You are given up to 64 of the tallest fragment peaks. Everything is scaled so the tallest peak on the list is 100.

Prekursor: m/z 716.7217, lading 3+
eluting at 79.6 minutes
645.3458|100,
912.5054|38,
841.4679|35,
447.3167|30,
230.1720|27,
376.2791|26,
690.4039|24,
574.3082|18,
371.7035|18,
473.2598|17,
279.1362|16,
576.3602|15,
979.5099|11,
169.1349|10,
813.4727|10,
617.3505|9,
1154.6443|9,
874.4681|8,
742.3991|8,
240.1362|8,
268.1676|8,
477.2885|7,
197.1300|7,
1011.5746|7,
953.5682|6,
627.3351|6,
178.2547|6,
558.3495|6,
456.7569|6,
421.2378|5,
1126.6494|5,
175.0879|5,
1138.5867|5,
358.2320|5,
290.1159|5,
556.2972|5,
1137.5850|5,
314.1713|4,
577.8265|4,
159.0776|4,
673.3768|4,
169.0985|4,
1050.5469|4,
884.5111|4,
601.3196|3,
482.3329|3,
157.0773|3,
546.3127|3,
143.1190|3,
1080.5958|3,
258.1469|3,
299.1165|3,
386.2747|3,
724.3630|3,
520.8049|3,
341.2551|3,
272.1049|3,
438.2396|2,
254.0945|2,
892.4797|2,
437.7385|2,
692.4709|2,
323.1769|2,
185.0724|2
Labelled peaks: internal SA (159.08); internal AP (169.10); internal PV-CO (169.13); internal PV (197.13); intact tag (230.17); internal AVS-H2O (240.14); internal AVS (258.15); internal APV (268.17); internal SW[Oxidation]-H2O (272.10); internal SW[Oxidation] (290.12); b(1) (358.23); y(1) (376.28); y(5)-H2O++ (437.74); y(5)-H2O++ isotope (438.24); y(2) (447.32); b(2) (473.26); a(3) (546.31); b(3)-H2O (556.30); y(3)-H2O (558.35); b(3) (574.31); y(3) (576.36); a(4) (617.35); b(4)-H2O (627.34); b(4) (645.35); y(4)-NH3 (673.38); y(4) (690.40); b(5) (742.40); a(6) (813.47); b(6) (841.47); y(5)-H2O (874.47); a(7) (884.51); y(5) (892.48); b(7) (912.51); y(6) (979.51); b(8) (1011.57); y(7) (1050.55); b(9)-H2O (1080.60); y(8) (1137.59); y(8) isotope (1138.59)
Likeliest peptide: [TMT6plex]-QDTAPVAVSASW[Oxidation]NEAK[TMT6plex]
Chance of being right: 90%
Mods: a TMT 6/10/11-plex tag on the N-terminus, oxidation on W12 and a TMT 6/10/11-plex tag on K16; Elemental formula: C88[13C]8H152N22[15N]2O31; Theoretical neutral mass: 2147.1264 Da; Mass error: +7.8 ppm; Matched intensity: 79%; Cleavages seen: 15 of 15; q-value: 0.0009; Protein: Putative cell wall binding repeat 2-containing protein (Dhaf_4483, B8FWI6); Position in protein: 343-358; Measured neutral mass: 2147.143 Da; Residues whose order the peaks leave open: none

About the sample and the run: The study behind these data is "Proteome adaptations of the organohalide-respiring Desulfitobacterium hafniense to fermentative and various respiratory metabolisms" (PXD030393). The biological material was derived from Desulfitobacterium hafniense DCB-2. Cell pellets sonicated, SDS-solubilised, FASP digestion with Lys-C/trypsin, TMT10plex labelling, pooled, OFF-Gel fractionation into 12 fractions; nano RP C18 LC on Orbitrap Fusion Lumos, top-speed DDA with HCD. Protease for the digest: trypsin. Instrument = Orbitrap Fusion Lumos; fragmentation = HCD.